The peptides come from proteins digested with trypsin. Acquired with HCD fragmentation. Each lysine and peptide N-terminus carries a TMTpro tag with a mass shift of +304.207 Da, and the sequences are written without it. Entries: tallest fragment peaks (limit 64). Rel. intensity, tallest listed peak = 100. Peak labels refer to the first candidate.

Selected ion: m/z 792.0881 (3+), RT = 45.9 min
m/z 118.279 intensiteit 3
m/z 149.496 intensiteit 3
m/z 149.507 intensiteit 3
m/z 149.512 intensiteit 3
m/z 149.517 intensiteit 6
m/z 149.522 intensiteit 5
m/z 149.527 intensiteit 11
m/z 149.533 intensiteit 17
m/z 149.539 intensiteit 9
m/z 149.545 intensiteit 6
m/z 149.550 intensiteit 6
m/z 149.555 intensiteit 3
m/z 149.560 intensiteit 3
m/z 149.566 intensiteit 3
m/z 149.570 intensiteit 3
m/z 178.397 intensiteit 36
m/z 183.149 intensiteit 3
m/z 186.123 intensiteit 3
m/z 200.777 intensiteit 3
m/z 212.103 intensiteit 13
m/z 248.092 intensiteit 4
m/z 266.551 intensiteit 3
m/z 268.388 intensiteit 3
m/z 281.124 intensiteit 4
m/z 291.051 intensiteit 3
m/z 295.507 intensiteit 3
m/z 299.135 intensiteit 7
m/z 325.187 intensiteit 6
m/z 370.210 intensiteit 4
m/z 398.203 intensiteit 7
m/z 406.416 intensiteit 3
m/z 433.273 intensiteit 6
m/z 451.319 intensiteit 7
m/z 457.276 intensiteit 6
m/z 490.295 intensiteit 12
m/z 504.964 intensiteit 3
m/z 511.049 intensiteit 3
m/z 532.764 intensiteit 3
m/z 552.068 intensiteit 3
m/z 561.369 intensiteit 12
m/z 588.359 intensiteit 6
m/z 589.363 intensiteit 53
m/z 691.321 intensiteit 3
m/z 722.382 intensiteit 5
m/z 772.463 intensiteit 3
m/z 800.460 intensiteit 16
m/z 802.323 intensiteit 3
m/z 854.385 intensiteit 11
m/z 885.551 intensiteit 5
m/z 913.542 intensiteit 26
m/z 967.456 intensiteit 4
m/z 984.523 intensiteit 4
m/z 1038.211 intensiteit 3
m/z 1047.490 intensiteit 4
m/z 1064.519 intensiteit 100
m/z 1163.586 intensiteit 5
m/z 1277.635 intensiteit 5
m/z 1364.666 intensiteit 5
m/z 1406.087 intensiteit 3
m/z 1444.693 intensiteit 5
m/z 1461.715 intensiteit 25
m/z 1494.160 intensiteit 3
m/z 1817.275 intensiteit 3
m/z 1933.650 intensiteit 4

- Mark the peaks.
  691.321,y5
854.385,y6 +Y
1064.519,y8 +PL
532.764,y8++
1163.586,y9 +V
1277.635,y10 +N
1364.666,y11 +S
1461.715,y12 +P
433.273,b1 +Q
490.295,b2 +G
589.363,b3 +V
800.460,b5 +PN
913.542,b6 +L
1047.490,y8-NH3
1444.693,y12-NH3
561.369,a3
772.463,a5
885.551,a6
212.103,internal PN
281.124,internal PSN-H2O
299.135,internal PSN
325.187,internal PNL
398.203,internal PSNV

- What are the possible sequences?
  1) QGVPNLPSNVPLYQQMER, very strong, 99%

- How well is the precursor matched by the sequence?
  Expected m/z 792.0885; deviation -0.5 ppm.

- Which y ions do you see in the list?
  y5, y6, y8, y9, y10, y11 and y12.

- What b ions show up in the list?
  b1, b2, b3, b5 and b6.

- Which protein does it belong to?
  Morphogenesis-related protein MSB1 (MSB1, P21339), residues 949 to 966.